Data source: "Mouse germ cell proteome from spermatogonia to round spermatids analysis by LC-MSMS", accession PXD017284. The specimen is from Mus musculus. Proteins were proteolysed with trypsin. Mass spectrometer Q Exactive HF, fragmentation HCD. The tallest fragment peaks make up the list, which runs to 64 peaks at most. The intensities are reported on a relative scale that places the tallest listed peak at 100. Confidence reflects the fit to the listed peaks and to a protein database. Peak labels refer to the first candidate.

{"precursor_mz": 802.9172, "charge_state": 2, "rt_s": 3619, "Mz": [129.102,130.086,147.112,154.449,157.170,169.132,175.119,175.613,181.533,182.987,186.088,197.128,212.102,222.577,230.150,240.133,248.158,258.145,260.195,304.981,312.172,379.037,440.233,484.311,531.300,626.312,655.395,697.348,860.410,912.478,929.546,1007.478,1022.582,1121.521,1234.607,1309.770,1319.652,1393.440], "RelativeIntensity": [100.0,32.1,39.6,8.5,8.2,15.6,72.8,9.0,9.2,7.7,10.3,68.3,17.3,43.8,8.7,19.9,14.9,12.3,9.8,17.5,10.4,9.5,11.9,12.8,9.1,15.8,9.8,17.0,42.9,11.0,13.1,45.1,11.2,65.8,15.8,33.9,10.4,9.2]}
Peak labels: {"y1+": 175.12, "y2+": 312.17, "y3+": 440.23, "y4+": 626.31, "y5+": 697.35, "y6+": 860.41, "y7+": 1007.48, "y8+": 1121.52, "y9+": 1234.61, "b2+": 258.15, "b4+": 484.31, "b2-H2O+": 240.13, "a2+": 230.15}
First choice: KELLNFYAWQHR (99%)
Theoretical neutral mass: 1603.8259 Da | Intensity explained: 40% | Backbone bonds with an ion: 10 of 11 | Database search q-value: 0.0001 | Species: Mus musculus | Measured neutral mass: 1603.820 Da | Residues whose order the peaks leave open: K1-E2